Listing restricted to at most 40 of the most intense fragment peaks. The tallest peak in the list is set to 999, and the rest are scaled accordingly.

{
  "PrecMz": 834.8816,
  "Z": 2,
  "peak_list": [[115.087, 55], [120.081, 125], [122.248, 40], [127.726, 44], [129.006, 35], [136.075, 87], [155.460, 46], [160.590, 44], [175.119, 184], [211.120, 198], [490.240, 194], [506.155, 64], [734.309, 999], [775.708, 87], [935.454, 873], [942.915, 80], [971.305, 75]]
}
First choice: ARFDEDPSFQETAR
Match probability: 60%
Observed mass: 1667.749 Da
Peak labels: 175.12 y1, 935.45 y8, 490.24 b4, 734.31 b6, 211.12 b2-NH3, 120.08 F immonium

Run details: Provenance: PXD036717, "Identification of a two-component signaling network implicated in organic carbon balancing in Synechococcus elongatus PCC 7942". Sample source (organism): Synechococcus elongatus PCC 7942 = FACHB-805. Sample conditions: strain: PCC 7942; material: cells; genotype: sucrose export strain (CscB-SPS); extract: streptavidin-enriched biotinylated proteins; comparison: ManS-APEX2 bait versus parent strain without fusion. The proteins underwent trypsin digestion. The mass spectrometer was Q Exactive. The software merged each recognised isotope cluster into one peak at charge 1.